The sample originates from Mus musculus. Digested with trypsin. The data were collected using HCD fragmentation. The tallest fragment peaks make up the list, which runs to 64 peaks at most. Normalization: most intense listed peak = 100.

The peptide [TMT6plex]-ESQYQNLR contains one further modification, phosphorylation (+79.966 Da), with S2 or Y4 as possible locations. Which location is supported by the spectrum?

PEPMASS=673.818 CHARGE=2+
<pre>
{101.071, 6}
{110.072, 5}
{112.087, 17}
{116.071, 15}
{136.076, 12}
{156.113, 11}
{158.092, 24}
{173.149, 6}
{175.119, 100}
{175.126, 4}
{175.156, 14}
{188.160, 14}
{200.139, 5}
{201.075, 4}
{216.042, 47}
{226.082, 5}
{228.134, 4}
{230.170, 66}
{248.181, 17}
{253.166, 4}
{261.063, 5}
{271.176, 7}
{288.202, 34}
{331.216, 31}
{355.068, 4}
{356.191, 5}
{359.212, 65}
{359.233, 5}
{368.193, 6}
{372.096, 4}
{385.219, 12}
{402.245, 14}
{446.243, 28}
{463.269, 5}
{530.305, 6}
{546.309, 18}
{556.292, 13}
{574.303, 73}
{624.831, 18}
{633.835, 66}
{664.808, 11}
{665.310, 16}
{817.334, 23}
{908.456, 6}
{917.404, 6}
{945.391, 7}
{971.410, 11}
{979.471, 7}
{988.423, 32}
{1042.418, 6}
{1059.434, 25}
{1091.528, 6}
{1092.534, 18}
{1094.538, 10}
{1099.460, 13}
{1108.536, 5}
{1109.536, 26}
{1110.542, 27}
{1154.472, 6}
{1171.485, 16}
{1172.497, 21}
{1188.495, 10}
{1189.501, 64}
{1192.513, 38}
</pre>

Ion(s) b2 at 446.243 and b3 at 574.303: match for Y4, no match for S2. The modified site is Y4, giving [TMT6plex]-ESQY[Phospho]QNLR.

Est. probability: 99%
Explained peaks: 101.071 (immonium Q) | 112.087 (immonium R-NH3) | 136.076 (immonium Y) | 158.092 (y1-NH3) | 175.119 (y1) | 200.139 (internal NL-CO) | 216.042 (immonium Y(ph)) | 228.134 (internal NL) | 230.170 (cleaved tag) | 271.176 (y2-NH3) | 288.202 (y2) | 331.216 (a1) | 356.191 (internal QNL) | 359.212 (b1) | 372.096 (internal QY[Phospho]) | 385.219 (y3-NH3) | 402.245 (y3) | 446.243 (b2) | 530.305 (y4) | 546.309 (a3) | 556.292 (b3-H2O) | 574.303 (b3) | 624.831 (prec-H3PO4++) | 664.808 (prec-H2O++) | 665.310 (prec-NH3++) | 817.334 (b4) | 945.391 (b5) | 988.423 (y7) | 1059.434 (b6)